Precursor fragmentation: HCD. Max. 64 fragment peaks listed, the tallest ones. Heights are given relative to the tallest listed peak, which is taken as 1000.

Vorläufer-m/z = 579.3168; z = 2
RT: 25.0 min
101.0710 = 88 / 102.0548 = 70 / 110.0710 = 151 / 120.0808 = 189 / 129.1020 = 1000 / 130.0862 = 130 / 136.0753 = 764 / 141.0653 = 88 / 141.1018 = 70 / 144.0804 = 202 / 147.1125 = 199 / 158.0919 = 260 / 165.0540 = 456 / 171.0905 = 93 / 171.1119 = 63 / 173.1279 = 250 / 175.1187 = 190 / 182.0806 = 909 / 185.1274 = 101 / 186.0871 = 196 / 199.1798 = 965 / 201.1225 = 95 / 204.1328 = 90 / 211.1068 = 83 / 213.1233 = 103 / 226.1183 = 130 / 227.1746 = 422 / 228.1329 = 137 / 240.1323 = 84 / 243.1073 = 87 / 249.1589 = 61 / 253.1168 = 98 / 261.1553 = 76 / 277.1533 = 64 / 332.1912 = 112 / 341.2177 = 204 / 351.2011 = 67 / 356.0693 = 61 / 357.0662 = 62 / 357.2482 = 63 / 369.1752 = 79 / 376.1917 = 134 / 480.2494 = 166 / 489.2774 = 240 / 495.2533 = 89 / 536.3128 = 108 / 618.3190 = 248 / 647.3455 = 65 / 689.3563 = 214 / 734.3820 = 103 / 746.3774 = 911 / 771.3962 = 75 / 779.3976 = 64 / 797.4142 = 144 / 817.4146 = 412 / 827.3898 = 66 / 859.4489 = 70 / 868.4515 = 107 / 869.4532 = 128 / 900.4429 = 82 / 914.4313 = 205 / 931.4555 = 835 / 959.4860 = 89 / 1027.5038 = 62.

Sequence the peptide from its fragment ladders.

Precursor at m/z 579.3168 and 2+, hence neutral mass 1156.619 Da.

In the y series, reading runs from the C-terminus and begins at water plus a proton (19.018):
y1 175.1187: +156.1009 = R
y3 376.1917: +201.0730 = a mass that would fit N + S
y4 489.2774: +113.0857 = L/I
y5 618.3190: +129.0416 = E
y6 689.3563: +71.0373 = A
y7 746.3774: +57.0211 = G
y8 817.4146: +71.0372 = A
y9 931.4555: +114.0409 = N
From: last y ion; to: whole peptide (MH+); difference: 226.17 = perhaps L/I + L/I

b fragments, read from the N-terminus, starting with one proton (1.007):
b2 227.1746: +226.1673 = perhaps L/I + L/I
b3 341.2177: +114.0431 = N

Result: [226.1673]NAGAEL[201.0730]R, incomplete where a mass is shown. I and L are not distinguished.

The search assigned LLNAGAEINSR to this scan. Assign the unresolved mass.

- LL: calculated 226.168, observed 226.1673
- NS: calculated 201.075, observed 201.0730
The whole peptide comes to 1156.620 Da, against 1156.619 measured.

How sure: 0.99
Interpreted peaks: 102.0548 [immonium E], 158.0919 [y1-NH3], 175.1187 [y1], 186.0871 [int(NA)], 199.1798 [a2], 227.1746 [b2], 228.1329 [int(LN)], 243.1073 [int(NAG)], 341.2177 [b3], 376.1917 [y3], 489.2774 [y4], 618.3190 [y5], 689.3563 [y6], 746.3774 [y7], 817.4146 [y8], 914.4313 [y9-NH3], 931.4555 [y9]